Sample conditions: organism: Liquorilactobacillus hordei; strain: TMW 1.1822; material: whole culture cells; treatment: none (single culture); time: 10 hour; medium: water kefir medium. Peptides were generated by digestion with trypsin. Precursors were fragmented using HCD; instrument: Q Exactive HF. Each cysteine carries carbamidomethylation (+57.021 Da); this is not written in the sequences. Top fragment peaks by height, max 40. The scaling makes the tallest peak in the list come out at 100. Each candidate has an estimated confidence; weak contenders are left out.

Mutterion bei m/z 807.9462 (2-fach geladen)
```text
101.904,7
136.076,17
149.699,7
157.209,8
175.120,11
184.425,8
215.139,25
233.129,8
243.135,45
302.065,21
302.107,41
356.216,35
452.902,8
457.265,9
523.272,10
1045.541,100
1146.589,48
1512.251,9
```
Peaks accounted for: [(1045.541, "y9"), (1146.589, "y10"), (243.135, "b2"), (356.216, "b3"), (215.139, "a2"), (175.120, "y1"), (523.272, "y9++")]
Call: ELLITPAGEQLFQR
Match probability: 90%
Mods: none
Calculated mass: 1613.8777 Da
Intensity explained: 66%
Cleavages seen: 5 of 13
From protein: Malolactic fermentation system transcription activator (BSQ49_09475, A0A3S6QQN1)
Protein positions: 56-69